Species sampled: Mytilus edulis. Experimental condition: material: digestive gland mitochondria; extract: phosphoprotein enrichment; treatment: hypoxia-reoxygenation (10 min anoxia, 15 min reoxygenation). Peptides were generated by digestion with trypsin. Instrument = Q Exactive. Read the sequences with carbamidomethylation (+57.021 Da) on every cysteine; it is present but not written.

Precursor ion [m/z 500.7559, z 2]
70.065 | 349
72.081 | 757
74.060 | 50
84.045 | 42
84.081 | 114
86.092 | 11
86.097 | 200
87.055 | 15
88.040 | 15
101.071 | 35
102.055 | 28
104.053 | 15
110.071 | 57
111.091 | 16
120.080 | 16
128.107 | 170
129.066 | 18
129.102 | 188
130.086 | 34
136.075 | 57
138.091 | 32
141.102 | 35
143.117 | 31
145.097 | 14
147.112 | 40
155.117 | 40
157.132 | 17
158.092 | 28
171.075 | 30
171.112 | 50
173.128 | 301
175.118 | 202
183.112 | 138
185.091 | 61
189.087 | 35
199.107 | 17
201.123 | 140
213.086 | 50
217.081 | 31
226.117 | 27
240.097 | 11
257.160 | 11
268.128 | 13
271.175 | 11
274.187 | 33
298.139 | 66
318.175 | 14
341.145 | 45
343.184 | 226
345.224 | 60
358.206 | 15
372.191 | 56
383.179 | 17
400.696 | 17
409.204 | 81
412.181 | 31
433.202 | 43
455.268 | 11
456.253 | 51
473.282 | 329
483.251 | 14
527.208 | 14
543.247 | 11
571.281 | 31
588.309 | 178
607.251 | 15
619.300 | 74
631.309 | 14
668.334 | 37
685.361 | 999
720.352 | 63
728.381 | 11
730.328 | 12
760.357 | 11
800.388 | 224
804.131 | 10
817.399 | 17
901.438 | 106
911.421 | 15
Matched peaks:
m/z 175.118: y1 +R
m/z 274.187: y2 +V
m/z 345.224: y3 +A
m/z 473.282: y4 +Q
m/z 588.309: y5 +D
m/z 685.361: y6 +P
m/z 343.184: y6 2+
m/z 800.388: y7 +D
m/z 400.696: y7 2+
m/z 901.438: y8 +T
m/z 201.123: b2 +VT
m/z 158.092: y1-NH3
m/z 257.160: y2-NH3
m/z 455.268: y4-H2O
m/z 456.253: y4-NH3
m/z 571.281: y5-NH3
m/z 668.334: y6-NH3
m/z 183.112: b2-H2O
m/z 298.139: b3-H2O
m/z 173.128: a2
m/z 143.117: int AV-CO
m/z 171.112: int AV
m/z 185.091: int DP-CO
m/z 189.087: int TD-CO
m/z 213.086: int DP
m/z 217.081: int TD
m/z 341.145: int PDQ
m/z 412.181: int PDQA
m/z 70.065: P immonium
m/z 72.081: V immonium
m/z 74.060: T immonium
m/z 84.045: Q-NH3 immonium
m/z 88.040: D immonium
m/z 101.071: Q immonium
Best candidate: VTDPDQAVR
Probability correct: 0.99
Mods: none; Calculated mass: 999.4985 Da; Precursor error: -1.3 ppm; Share of listed intensity explained: 73%; Bonds covered: 8 of 8; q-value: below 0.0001; Precursor neutral mass: 999.497 Da